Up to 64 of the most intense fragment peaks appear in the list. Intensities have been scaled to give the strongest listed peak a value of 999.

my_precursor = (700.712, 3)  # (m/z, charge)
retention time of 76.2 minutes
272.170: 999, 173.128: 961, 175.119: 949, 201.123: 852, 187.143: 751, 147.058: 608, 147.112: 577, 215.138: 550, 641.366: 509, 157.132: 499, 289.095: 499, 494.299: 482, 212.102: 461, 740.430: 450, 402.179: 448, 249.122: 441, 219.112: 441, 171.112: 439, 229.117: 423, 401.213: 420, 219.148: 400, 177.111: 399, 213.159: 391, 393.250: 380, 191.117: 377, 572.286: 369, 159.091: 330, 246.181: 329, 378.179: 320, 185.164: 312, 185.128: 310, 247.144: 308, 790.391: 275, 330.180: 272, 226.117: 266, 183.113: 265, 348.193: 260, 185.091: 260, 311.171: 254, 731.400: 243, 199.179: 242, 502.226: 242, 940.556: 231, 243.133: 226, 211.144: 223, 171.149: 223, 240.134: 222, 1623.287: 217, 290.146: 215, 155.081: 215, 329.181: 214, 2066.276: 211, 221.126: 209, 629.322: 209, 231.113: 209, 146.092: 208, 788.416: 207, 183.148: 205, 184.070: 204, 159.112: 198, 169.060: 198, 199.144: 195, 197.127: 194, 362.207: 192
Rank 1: AVC[+71.0371]NLFALEGATVVFTFVK
Estimated confidence: likely, 70%
Not ruled out: other - unlikely, 30%
Fragment ions: 147.112: y1 | 171.112: b2 | 197.127: y3^2 | 246.181: y2 | 362.207: y6-17^2 | 393.250: y3 | 494.299: y4 | 572.286: b5 | 641.366: y5 | 740.430: y6 | 790.391: b7 | 940.556: y8

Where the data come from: Proteolysis was carried out with trypsin. How were the ions fragmented? By HCD.